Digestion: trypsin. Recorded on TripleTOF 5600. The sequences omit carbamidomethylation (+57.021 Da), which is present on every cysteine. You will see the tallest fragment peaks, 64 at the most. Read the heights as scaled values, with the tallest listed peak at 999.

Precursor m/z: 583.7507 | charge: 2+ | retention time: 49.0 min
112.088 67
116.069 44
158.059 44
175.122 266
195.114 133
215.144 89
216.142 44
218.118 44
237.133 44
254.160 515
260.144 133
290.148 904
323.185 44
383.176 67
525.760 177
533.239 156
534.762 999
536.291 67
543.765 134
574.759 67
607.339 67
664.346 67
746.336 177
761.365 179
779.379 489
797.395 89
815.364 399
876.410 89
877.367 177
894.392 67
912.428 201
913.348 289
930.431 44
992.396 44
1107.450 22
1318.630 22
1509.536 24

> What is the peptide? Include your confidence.
- RPS(ph)NVAGDDR | 0.99

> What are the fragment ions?
m/z 175.122: y1
m/z 290.148: y2
m/z 533.239: y5
m/z 746.336: y7
m/z 913.348: y8
m/z 254.160: b2
m/z 877.367: b8
m/z 992.396: b9
m/z 815.364: y8-H3PO4
m/z 912.428: y9-H3PO4
m/z 237.133: b2-NH3
m/z 323.185: b3-H3PO4
m/z 536.291: b5-H3PO4
m/z 607.339: b6-H3PO4
m/z 664.346: b7-H3PO4
m/z 779.379: b8-H3PO4
m/z 894.392: b9-H3PO4
m/z 534.762: precursor-H3PO4++
m/z 574.759: precursor-H2O++
m/z 112.088: immonium R-NH3

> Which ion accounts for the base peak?
The peak at m/z 534.762 comes from precursor-H3PO4++, that is, the whole peptide after loss of phosphoric acid.

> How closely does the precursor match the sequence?
That is an error of -0.7 ppm, since the calculated m/z is 583.7511.

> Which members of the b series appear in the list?
b2, b8 and b9.